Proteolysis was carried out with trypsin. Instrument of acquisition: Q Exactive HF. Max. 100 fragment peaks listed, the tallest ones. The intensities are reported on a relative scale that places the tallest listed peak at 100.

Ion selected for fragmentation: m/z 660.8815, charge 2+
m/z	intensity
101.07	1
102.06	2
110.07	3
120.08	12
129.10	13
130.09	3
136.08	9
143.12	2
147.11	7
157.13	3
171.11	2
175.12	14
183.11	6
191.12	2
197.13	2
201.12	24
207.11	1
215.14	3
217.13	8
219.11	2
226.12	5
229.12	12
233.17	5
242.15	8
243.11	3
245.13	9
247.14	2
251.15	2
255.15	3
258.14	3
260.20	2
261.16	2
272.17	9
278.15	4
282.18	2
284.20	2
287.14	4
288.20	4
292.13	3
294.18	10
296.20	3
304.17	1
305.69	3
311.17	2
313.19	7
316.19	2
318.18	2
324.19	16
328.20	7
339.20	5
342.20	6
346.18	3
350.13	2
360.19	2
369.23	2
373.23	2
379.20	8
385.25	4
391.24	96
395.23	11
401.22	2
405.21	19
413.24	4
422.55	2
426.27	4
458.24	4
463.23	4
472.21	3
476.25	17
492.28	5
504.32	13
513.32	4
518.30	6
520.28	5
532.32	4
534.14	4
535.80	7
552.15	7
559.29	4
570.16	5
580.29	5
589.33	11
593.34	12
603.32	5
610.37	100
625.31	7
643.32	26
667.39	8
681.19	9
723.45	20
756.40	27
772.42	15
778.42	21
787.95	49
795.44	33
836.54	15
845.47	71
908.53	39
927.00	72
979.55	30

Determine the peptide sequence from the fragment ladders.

From precursor m/z 660.8815 and charge 2+, the neutral mass comes to 1319.748 Da.

Reading the y ions from the C-terminus, with water plus a proton (19.018) as the start:
y1 147.11: +128.09 = K
y2 294.18: +147.07 = F
y3 391.24: +97.06 = P
y4 504.32: +113.08 = L/I
y5 667.39: +163.07 = Y
y6 795.44: +128.05 = Q
y7 908.53: +113.09 = L/I
The last y ion falls 412.23 short of MH+, which corresponds to residues not identified by this step

Reading the b ions from the N-terminus, with a proton (1.007) as the start:
b2 229.12: +228.11 = a gap that fits D + L/I, or E + V, or M + P (order open)
b3 342.20: +113.08 = L/I
b4 413.24: +71.04 = A

Partial sequence: [228.11 Da]LALQYLPFK. L = Leu or Ile.

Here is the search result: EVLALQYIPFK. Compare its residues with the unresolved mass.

228.11 = EV (calculated 228.111)
Its calculated mass is 1319.749 Da, and the precursor gives 1319.748.

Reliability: 0.99
Marked peaks: 101.07 imm(Q); 102.06 a1; 120.08 imm(F); 129.10 y1-H2O; 130.09 y1-NH3; 136.08 imm(Y); 147.11 y1; 201.12 a2; 229.12 b2; 284.20 int(VLA); 294.18 y2; 313.19 int(ALQ); 324.19 b3-H2O; 342.20 b3; 391.24 y3; 395.23 b4-H2O; 405.21 int(LQY); 413.24 b4; 426.27 int(LALQ); 476.25 int(ALQY); 504.32 y4; 518.30 int(LQYI); 667.39 y5; 778.42 y6-NH3; 795.44 y6; 908.53 y7